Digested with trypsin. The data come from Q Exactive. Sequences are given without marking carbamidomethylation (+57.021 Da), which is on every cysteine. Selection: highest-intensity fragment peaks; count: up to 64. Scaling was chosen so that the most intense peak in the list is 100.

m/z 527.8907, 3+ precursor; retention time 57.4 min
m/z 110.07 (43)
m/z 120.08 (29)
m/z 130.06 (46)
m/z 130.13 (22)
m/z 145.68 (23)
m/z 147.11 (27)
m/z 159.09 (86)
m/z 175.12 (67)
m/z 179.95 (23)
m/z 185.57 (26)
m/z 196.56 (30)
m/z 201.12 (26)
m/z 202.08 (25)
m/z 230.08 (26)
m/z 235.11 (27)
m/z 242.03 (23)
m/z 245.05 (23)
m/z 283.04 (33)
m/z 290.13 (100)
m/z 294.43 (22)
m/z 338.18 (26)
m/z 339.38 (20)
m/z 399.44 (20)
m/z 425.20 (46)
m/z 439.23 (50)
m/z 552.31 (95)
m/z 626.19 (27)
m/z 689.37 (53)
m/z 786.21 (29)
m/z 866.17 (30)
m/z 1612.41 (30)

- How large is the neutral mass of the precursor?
  Evaluating 3 × (m/z − 1.00728) gives 1580.650 Da.

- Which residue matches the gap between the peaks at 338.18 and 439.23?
  For a gap of 101.05, the match is threonine (T), with residue mass 101.05.

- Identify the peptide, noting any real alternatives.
  MWNDADCHLTYR - secure, 99%

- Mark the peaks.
  175.12 y1 | 338.18 y2 | 439.23 y3 | 552.31 y4 | 689.37 y5 | 425.20 y6 2+ | 290.13 a2 | 202.08 int ND-CO | 230.08 int ND | 110.07 H immonium | 159.09 W immonium

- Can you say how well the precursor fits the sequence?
  The calculated m/z comes out at 527.8906, for an error of +0.2 ppm.

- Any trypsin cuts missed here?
  It has none.